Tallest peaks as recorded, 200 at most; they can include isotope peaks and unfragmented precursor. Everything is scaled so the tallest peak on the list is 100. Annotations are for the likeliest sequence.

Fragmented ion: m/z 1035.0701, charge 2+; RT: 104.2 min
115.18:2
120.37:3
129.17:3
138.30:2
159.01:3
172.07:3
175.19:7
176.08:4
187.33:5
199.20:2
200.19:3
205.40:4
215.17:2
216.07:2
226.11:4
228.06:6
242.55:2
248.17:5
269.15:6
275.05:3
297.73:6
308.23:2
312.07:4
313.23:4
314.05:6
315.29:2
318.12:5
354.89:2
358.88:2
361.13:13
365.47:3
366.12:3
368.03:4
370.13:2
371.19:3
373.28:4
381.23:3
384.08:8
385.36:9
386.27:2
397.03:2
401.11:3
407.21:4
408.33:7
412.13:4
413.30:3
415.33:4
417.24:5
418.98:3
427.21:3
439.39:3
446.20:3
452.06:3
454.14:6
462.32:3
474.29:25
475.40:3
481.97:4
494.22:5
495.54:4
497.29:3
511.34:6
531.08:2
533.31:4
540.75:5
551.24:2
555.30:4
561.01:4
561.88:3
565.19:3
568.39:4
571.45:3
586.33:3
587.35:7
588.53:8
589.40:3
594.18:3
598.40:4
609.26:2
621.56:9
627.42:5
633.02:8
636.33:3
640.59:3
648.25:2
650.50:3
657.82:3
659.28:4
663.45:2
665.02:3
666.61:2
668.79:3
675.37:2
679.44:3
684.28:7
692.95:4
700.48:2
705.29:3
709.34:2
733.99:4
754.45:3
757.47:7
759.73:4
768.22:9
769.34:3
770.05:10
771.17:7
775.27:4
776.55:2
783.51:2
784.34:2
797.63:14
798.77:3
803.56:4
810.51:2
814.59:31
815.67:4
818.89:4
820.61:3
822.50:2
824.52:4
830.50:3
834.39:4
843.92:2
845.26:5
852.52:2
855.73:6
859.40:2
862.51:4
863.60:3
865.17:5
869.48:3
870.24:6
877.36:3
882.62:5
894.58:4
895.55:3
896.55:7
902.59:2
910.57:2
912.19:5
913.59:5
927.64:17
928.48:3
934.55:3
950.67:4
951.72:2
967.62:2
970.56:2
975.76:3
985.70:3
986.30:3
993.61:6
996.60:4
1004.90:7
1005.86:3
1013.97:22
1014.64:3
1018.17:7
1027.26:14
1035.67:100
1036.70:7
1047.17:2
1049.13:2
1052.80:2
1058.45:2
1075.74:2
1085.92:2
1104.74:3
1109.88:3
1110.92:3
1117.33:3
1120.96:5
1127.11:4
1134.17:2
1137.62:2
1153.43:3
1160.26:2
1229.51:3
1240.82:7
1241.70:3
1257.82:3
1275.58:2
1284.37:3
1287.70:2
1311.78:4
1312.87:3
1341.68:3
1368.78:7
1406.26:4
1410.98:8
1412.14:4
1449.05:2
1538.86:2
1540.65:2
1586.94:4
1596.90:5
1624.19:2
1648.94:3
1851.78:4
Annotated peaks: y1 +R (175.19), y3 +PI (385.36), y8 (862.51), y9 +L (975.76), y11 +HQ (1240.82), y12 +A (1311.78), y13 +V (1410.98), y15 +GA (1538.86), y15²⁺ (770.05), b2 +(carb)-GF (248.17), b3 +I (361.13), b4 +L (474.29), b6 +GG (588.53), b7 +A (659.28), y3 isotope (386.27), b4 isotope (475.40), b6 isotope (589.40), y8 isotope (863.60), y11 isotope (1241.70), y12 isotope (1312.87), y13 isotope (1412.14)
Rank 1: (carb)-GFILGGAVAHQLSSGFVPIR
Est. probability: 0.90
Modifications: carbamylation on the N-terminus
Chemical formula: C95H149N27O25
Calculated monoisotopic mass: 2068.1218 Da
Intensity explained: 13%
Protein: Adenine phosphoribosyltransferase (apt, A9W0A8)
Residues: 65-84
Organism: Methylorubrum extorquens
Precursor neutral mass: 2068.126 Da

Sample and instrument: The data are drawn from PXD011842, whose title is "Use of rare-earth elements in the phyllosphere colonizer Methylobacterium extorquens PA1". Taxonomy: Methylorubrum extorquens PA1. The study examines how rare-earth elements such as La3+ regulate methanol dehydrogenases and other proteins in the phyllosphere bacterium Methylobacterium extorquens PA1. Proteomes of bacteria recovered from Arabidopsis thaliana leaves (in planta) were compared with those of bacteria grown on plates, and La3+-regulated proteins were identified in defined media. The protease used was trypsin. MS/MS on Orbitrap Fusion, fragmentation by HCD. MS2 resolution: low (0.5 m/z tolerance).